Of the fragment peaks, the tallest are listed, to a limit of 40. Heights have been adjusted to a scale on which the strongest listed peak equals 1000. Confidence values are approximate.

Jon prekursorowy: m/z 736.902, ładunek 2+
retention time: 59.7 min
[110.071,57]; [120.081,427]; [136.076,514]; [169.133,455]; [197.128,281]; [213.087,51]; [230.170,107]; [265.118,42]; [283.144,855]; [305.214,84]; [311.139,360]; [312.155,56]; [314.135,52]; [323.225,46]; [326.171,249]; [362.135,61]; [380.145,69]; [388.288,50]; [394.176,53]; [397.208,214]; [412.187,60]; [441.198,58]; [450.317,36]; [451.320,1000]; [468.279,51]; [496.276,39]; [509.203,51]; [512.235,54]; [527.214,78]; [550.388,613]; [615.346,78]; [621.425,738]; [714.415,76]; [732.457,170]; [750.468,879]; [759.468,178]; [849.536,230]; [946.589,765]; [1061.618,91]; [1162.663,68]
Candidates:
1. FYTDPVEAVK[TMTpro], firm, 99%
Chemical formula: C63[13C]7H106N12[15N]2O20
Bond coverage: 8 of 9
Species: Rattus norvegicus
Order not fixed by the main ion series: F1-Y2
Peak assignments:
[110.071,57] <none>; [120.081,427] <immonium F>; [136.076,514] <immonium Y>; [169.133,455] <int PV-CO>; [197.128,281] <int PV>; [213.087,51] <int DP>; [230.170,107] <none>; [265.118,42] <int YT>; [283.144,855] <a2>; [305.214,84] <tag ion>; [311.139,360] <b2>; [312.155,56] <int DPV>; [314.135,52] <int TDP>; [323.225,46] <none>; [326.171,249] <int PVE>; [362.135,61] <int YTD-H2O>; [380.145,69] <int YTD>; [388.288,50] <none>; [394.176,53] <b3-H2O>; [397.208,214] <int PVEA>; [412.187,60] <b3>; [441.198,58] <int DPVE>; [450.317,36] <none>; [451.320,1000] <y1>; [468.279,51] <none>; [496.276,39] <int PVEAV>; [509.203,51] <b4-H2O>; [512.235,54] <none>; [527.214,78] <b4>; [550.388,613] <y2>; [615.346,78] <none>; [621.425,738] <y3>; [714.415,76] <none>; [732.457,170] <y4-H2O>; [750.468,879] <y4>; [759.468,178] <none>; [849.536,230] <y5>; [946.589,765] <y6>; [1061.618,91] <y7>; [1162.663,68] <y8>

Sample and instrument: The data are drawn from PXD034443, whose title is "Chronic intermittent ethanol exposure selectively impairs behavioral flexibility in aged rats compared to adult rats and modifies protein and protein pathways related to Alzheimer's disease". The origin of the sample is Rattus norvegicus. Proteins were cut into peptides with trypsin. Mass spectrometer used: Q Exactive HF.